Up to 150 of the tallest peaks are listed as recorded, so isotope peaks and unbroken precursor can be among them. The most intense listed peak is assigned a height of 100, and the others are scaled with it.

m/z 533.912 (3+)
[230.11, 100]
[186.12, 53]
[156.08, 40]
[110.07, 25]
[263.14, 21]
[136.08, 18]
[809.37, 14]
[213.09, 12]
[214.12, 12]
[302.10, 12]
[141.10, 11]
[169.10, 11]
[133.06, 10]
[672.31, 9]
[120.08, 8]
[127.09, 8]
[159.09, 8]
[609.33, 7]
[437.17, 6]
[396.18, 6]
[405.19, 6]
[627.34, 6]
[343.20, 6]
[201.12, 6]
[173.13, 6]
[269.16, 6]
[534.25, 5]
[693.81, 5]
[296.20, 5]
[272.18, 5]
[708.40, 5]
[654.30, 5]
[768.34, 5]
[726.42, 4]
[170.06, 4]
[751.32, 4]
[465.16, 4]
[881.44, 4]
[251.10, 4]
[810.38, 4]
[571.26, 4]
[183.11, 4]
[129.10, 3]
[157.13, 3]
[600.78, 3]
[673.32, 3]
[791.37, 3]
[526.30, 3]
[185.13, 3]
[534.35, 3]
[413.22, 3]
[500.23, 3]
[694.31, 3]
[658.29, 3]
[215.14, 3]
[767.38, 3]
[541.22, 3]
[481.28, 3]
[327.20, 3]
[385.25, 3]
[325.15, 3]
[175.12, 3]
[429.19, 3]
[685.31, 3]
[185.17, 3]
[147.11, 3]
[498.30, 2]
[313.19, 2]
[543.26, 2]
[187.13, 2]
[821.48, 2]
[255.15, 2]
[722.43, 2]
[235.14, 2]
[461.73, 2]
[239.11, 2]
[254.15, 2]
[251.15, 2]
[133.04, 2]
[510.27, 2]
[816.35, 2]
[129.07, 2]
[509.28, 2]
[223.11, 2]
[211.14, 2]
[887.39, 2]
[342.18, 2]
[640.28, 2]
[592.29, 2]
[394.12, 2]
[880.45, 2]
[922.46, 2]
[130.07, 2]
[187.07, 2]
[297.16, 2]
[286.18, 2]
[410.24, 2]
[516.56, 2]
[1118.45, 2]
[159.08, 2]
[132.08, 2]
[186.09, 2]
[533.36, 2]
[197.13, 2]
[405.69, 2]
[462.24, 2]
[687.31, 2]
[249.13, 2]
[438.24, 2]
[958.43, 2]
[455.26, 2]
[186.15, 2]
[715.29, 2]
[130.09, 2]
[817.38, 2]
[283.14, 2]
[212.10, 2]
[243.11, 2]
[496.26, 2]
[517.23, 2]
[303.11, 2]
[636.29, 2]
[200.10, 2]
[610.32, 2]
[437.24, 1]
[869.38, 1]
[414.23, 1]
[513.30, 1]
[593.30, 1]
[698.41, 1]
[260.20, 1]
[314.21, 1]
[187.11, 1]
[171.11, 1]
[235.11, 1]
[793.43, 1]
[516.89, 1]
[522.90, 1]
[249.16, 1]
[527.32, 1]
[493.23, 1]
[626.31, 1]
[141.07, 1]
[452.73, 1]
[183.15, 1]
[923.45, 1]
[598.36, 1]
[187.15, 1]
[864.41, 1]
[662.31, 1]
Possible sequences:
1) NVADDYIHTAAC(+57.02)LH	99%
Elemental formula: C68H102N20O23S
Calculated mass: 1598.7147 Da
Matched intensity: 36%
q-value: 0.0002
Protein match: Sorting nexin-5 (SNX5, Q9Y5X3)
Residues: 239-252
Taxon: Homo sapiens
Observed mass: 1598.714 Da
Labelled peaks: y1 = 156.08, y2 = 269.16, y3 = 429.19, y4 = 500.23, y5 = 571.26, y6 = 672.31, y7 = 809.37, y7^2 = 405.19, y8 = 922.46, y8^2 = 461.73, y9^2 = 543.26, y10^2 = 600.78, y11^2 = 658.29, y12^2 = 693.81, b2 = 214.12, b7 = 791.37, y2-H2O = 251.15, y6-H2O = 654.30, y7-H2O^2 = 396.18, y8-H2O^2 = 452.73, a2 = 186.12, int ADD = 302.10, int ADDY = 465.16, imm(H) = 110.07, imm(C(cam)) = 133.04, imm(Y) = 136.08, y7^2+i = 405.69, y8^2+i = 462.24, y12^2+i = 694.31, y7+i = 810.38

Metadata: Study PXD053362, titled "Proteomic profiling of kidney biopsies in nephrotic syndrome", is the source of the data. The sample under study is from Homo sapiens. Sample details: material: laser-microdissected kidney biopsy tissue (FFPE); clinical group: idiopathic nephrotic syndrome. Enzyme: trypsin. MS/MS on Orbitrap Exploris 480, fragmentation by HCD.